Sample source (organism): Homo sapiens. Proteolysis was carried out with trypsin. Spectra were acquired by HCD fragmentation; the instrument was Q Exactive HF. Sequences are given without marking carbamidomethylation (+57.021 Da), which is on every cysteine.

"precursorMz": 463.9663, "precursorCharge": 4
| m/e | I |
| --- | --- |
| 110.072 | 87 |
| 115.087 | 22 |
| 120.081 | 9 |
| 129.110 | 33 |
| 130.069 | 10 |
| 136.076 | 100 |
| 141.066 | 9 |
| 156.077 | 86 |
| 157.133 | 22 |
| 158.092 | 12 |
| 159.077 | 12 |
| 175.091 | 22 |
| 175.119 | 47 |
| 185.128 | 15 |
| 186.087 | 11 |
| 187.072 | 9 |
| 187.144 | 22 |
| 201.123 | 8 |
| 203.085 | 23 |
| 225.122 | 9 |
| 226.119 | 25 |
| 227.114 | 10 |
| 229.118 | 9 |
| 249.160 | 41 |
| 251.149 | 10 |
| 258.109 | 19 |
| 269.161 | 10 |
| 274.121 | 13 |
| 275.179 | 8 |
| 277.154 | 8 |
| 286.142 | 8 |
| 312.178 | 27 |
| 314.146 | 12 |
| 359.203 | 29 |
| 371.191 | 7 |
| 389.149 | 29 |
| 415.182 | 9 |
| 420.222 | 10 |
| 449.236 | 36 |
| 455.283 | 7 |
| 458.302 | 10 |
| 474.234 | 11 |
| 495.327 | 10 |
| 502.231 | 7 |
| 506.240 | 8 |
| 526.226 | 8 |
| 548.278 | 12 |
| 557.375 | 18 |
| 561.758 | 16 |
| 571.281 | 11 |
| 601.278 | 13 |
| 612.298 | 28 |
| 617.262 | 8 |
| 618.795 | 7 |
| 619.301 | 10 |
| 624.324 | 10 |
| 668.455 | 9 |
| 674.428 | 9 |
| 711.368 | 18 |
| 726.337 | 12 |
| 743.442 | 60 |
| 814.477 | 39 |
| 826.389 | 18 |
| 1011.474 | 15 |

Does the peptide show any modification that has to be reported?
No, there is none to report.

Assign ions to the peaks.
y1 = 175.119, y2 = 312.178, y3 = 449.236, y3++ = 225.122, y4 = 612.298, y5 = 711.368, y6 = 826.389, y8 = 1011.474, y8++ = 506.240, y10++ = 618.795, b2 = 203.085, b3 = 274.121, b4 = 389.149, b5 = 502.231, b6 = 617.262, y1-NH3 = 158.092, y9-NH3++ = 561.758, a2 = 175.091, a5 = 474.234, int AD-CO = 159.077, int NA = 186.087, int AD = 187.072, int DI-CO = 201.123, int PQ = 226.119, int DI = 229.118, int AAD = 258.109, int QNA = 314.146, int AADI = 371.191, int ADID = 415.182, int PQNAD = 526.226, immonium H = 110.072, immonium Y = 136.076, y10++ iso1 = 619.301

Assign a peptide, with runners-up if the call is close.
MAADIDPQNADVYHHR
ID confidence: 99%

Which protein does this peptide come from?
Mitochondrial import receptor subunit TOM70 (TOMM70, O94826), residues 392 to 407.

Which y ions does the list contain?
y1, y2, y3, y4, y5, y6, y8 and y10.

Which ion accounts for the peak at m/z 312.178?
The ion at m/z 312.178 is y2, corresponding to the last 2 residues (HR), charge 1+.